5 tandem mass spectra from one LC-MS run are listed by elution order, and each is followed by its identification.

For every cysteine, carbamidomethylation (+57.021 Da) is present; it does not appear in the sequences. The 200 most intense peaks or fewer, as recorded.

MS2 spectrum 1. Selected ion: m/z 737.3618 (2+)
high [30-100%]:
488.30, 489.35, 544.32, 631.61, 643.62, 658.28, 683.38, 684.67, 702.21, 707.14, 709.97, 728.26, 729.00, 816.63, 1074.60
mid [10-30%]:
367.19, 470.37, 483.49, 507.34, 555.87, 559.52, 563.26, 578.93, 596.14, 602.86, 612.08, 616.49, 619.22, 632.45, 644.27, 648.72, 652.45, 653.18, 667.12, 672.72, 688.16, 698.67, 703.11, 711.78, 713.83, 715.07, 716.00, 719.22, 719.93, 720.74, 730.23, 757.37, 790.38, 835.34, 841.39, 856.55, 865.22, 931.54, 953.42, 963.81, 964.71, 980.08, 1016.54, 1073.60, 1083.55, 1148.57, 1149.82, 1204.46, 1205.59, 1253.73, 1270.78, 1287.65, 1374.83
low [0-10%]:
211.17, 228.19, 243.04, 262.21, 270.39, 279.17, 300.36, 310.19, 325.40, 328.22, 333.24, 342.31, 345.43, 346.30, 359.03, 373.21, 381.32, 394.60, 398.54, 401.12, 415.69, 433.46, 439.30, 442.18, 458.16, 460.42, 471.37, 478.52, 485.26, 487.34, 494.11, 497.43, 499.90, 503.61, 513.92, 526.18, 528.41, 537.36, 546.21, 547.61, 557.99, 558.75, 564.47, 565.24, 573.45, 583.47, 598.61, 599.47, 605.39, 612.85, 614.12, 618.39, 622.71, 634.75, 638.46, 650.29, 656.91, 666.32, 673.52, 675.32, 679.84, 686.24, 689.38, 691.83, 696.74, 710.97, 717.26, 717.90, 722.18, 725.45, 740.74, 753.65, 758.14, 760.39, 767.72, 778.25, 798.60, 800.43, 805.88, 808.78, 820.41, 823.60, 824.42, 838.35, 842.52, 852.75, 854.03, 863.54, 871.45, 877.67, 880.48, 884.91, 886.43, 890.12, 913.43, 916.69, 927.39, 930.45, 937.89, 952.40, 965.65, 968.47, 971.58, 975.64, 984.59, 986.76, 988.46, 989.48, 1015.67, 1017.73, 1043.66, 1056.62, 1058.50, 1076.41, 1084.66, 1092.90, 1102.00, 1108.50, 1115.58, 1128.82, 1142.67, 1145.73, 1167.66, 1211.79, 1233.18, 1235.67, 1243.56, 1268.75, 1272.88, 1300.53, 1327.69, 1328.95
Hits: {"VAVMGCVVNGPGEGK": "99%"}
Formula: C61H104N18O20S2 | Share of listed intensity explained: 15% | From protein: 4-hydroxy-3-methylbut-2-en-1-yl diphosphate synthase (flavodoxin) (ispG, A0ABT5UJ45) | Order not fixed by the main ion series: P11-G12
Peak assignments:
  333.24 y3
  487.34 y5
  544.32 y6
  602.86 y12^2
  618.39 b6
  652.45 y13^2
  658.28 y7
  728.26 parent-H2O^2
  757.37 y8
  856.55 y9
  913.43 b9-NH3
  930.45 b9
  1016.54 y10
  1017.73 y10 M+1
  1073.60 y11
  1204.46 y12
  1270.78 b13
  1327.69 b14
  1374.83 y14

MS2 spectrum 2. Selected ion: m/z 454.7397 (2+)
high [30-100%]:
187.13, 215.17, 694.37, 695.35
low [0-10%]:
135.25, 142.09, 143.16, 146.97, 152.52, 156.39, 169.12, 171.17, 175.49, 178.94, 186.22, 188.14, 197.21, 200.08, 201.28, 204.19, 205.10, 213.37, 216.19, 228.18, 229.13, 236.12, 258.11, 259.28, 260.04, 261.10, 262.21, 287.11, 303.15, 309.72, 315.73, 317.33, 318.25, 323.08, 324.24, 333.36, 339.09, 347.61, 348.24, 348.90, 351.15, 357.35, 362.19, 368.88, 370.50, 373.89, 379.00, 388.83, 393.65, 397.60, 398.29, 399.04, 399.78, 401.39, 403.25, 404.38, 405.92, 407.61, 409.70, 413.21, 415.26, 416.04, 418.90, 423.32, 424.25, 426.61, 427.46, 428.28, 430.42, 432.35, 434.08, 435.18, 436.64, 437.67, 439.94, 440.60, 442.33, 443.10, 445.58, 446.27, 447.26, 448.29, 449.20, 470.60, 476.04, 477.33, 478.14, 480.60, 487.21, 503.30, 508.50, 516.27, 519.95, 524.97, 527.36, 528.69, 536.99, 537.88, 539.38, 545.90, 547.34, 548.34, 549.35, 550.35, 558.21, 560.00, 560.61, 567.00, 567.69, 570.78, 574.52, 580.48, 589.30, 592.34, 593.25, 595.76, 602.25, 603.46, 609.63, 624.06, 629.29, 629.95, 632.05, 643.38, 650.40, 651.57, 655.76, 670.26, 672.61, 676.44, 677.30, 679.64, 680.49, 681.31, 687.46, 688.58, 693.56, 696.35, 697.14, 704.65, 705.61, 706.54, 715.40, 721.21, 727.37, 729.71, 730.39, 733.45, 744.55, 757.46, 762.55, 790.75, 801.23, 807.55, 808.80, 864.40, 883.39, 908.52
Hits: {"TIFDDLGK": "90%"}
Formula: C41H65N9O14 | Share of listed intensity explained: 86% | Order not fixed by the main ion series: T1-I2, D4-K8
Peak assignments:
  187.13 a2
  215.17 b2
  547.34 y5
  548.34 y5 M+1
  694.37 y6
  695.35 y6 M+1

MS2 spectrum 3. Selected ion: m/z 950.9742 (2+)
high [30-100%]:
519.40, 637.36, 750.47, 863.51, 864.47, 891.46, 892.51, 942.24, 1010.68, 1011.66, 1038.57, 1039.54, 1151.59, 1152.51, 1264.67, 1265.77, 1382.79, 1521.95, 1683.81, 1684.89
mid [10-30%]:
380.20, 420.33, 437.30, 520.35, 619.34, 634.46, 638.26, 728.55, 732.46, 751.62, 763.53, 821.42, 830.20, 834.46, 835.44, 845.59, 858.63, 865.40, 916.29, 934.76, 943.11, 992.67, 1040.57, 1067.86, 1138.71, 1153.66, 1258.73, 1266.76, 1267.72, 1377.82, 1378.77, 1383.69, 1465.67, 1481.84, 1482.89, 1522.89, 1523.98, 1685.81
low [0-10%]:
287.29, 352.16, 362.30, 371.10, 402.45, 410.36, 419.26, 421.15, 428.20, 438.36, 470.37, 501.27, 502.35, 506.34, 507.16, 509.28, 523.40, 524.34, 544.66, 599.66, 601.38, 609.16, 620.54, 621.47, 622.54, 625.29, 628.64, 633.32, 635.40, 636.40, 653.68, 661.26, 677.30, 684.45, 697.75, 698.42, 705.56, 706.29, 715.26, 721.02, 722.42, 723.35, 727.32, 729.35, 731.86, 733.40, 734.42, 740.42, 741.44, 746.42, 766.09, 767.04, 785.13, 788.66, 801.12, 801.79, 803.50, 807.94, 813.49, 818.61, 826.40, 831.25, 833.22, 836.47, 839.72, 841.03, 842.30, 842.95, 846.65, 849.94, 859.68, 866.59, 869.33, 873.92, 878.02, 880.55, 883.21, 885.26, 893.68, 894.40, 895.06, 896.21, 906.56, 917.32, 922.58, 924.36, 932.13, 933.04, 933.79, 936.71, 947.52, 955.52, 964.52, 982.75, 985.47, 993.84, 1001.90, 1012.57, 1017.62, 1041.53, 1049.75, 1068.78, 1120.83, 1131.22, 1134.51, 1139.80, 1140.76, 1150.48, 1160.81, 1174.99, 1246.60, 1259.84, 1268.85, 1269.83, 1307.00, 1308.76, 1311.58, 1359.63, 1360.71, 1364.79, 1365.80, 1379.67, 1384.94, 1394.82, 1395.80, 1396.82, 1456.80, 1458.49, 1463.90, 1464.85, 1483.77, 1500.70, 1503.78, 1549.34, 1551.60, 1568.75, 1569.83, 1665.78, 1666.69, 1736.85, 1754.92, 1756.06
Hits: {"GGAGHGSLIIFGAEDVSDAK": "99%"}
Formula: C82H129N23O29 | Share of listed intensity explained: 68% | From protein: Microcompartment protein PduB (pduB, A0A0U3E083) | Order not fixed by the main ion series: G1-A3
Peak assignments:
  362.30 b5-H2O
  380.20 b5
  419.26 b6-H2O
  420.33 y4
  421.15 y4 M+1
  437.30 b6
  438.36 b6 M+1
  502.35 y5-NH3
  506.34 b7-H2O
  507.16 b7-H2O M+1
  519.40 y5
  524.34 b7
  619.34 b8-H2O
  634.46 y6
  635.40 y6 M+1
  637.36 b8
  638.26 b8 M+1
  722.42 a9
  732.46 b9-H2O
  733.40 b9-H2O M+1
  746.42 y7-NH3
  750.47 b9
  751.62 b9 M+1
  763.53 y7
  830.20 y16^2
  834.46 y8
  845.59 b10-H2O
  846.65 b10-H2O M+1
  858.63 y17^2
  863.51 b10
  864.47 b10 M+1
  891.46 y9
  892.51 y9 M+1
  942.24 parent-H2O^2
  992.67 b11-H2O
  993.84 b11-H2O M+1
  1010.68 b11
  1011.66 b11 M+1
  1038.57 y10
  1039.54 y10 M+1
  1138.71 b13
  1139.80 b13 M+1
  1151.59 y11
  1152.51 y11 M+1
  1264.67 y12
  1265.77 y12 M+1
  1267.72 b14
  1268.85 b14 M+1
  1364.79 b15-H2O
  1377.82 y13
  1382.79 b15
  1383.69 b15 M+1
  1463.90 b16-H2O
  1464.85 y14
  1481.84 b16
  1482.89 b16 M+1
  1521.95 y15
  1522.89 y15 M+1
  1568.75 b17
  1683.81 b18
  1684.89 b18 M+1
  1736.85 b19-H2O
  1754.92 b19
  1756.06 b19 M+1

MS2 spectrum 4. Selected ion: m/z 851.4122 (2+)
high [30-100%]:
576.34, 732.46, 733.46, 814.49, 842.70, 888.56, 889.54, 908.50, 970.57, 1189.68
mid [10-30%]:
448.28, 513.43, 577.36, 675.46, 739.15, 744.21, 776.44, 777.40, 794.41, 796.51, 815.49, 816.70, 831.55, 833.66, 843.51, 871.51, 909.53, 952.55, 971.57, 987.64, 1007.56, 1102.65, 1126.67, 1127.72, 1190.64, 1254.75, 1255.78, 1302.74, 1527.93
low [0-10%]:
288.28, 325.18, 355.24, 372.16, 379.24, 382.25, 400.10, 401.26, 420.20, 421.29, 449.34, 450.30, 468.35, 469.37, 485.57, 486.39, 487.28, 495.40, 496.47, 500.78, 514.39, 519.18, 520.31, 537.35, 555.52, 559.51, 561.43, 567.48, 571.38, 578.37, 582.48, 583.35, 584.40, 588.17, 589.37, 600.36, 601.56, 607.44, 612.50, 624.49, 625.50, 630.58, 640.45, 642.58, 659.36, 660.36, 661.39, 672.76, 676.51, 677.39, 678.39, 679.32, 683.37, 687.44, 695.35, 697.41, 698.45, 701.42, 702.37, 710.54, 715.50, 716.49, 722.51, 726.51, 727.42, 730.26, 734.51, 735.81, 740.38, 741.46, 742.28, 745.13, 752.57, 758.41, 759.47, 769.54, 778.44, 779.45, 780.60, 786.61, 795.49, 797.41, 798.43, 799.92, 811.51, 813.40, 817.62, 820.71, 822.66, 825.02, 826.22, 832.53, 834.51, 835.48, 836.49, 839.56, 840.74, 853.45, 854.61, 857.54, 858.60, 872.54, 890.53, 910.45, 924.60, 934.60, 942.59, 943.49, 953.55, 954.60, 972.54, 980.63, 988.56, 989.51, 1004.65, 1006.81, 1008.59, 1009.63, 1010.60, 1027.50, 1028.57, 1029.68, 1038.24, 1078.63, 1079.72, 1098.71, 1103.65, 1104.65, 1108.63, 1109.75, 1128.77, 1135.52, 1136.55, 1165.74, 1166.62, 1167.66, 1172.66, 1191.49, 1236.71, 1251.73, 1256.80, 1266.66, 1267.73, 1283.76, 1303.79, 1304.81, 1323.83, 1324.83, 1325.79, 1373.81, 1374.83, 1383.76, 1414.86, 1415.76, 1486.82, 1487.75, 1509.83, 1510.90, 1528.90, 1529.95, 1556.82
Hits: {"NTYGTSAVPLMFTGDK": "90%"}
Formula: C75H116N18O25S | Share of listed intensity explained: 19% | Order not fixed by the main ion series: N1-T2, P9-L10, F12-K16
Peak assignments:
  567.48 y5
  624.49 b6
  625.50 b6 M+1
  677.39 b7-H2O
  695.35 b7
  744.21 y14^2
  776.44 b8-H2O
  777.40 b8-NH3
  778.44 b8-NH3 M+1
  842.70 parent-H2O^2
  908.50 y8
  909.53 y8 M+1
  987.64 b10-NH3
  988.56 b10-NH3 M+1
  1004.65 b10
  1007.56 y9
  1008.59 y9 M+1
  1078.63 y10
  1079.72 y10 M+1
  1135.52 b11
  1136.55 b11 M+1
  1165.74 y11
  1266.66 y12
  1323.83 y13
  1324.83 y13 M+1

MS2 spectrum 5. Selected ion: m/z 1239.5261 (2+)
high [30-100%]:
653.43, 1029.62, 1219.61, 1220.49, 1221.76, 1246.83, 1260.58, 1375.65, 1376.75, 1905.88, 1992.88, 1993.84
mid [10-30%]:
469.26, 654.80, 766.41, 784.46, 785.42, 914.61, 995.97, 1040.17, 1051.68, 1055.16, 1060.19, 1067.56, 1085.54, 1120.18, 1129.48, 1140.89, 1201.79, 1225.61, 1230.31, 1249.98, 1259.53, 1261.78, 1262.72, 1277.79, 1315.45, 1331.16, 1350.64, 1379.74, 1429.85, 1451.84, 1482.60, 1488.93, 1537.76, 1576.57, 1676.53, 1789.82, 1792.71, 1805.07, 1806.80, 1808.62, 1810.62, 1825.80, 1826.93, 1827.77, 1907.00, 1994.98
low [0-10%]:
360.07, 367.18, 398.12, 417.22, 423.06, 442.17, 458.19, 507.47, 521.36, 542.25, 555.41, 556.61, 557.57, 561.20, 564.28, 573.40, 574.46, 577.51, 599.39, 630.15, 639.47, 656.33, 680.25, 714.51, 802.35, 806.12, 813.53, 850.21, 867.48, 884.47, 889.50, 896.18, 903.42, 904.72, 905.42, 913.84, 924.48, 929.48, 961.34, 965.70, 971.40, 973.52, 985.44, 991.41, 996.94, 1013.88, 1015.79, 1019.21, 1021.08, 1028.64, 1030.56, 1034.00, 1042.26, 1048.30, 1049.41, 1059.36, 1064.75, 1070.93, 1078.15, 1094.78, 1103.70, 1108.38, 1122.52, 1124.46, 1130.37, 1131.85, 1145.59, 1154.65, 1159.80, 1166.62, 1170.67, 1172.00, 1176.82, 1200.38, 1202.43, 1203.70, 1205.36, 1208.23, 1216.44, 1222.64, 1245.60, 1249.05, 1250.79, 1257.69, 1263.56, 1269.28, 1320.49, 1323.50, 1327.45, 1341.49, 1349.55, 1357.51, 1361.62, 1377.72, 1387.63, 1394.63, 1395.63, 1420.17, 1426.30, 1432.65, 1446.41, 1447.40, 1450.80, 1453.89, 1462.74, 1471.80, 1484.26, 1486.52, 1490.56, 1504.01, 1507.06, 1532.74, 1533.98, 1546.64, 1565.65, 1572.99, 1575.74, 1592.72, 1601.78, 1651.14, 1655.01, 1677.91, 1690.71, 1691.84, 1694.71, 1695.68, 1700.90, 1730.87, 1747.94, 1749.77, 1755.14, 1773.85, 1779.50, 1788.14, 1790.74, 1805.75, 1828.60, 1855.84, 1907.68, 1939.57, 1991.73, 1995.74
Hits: {"GNSNISTGGDSIDMTDEMPDFFK": "99%"}
Formula: C103H156N26O41S2 | Share of listed intensity explained: 24% | From protein: Glutathione biosynthesis bifunctional protein GshAB (gshAB, A0ABT5UR98) | Order not fixed by the main ion series: G1-I5, T7-G8, S11-I12, P19-K23
Peak assignments:
  469.26 b5-NH3
  555.41 b6-H2O
  573.40 b6
  574.46 b6 M+1
  653.43 y5
  656.33 b7-H2O
  766.41 y6-H2O
  784.46 y6
  903.42 b10
  973.52 b11-NH3
  1028.64 y8
  1085.54 b12-H2O
  1103.70 b12
  1129.48 y9
  1130.37 y9 M+1
  1260.58 y10
  1261.78 y10 M+1
  1375.65 y11
  1432.65 b15-H2O
  1450.80 b15
  1537.76 a16
  1565.65 b16
  1575.74 y13
  1690.71 y14
  1691.84 y14 M+1
  1694.71 b17
  1747.94 y15
  1825.80 b18
  1905.88 y17
  1907.00 y17 M+1
  1992.88 y18
  1993.84 y18 M+1

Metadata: The sample is from Eubacterium limosum. Enzymatic digestion was performed using trypsin. Mass spectrometer: Orbitrap Fusion. Fragment tolerance: 0.5 m/z.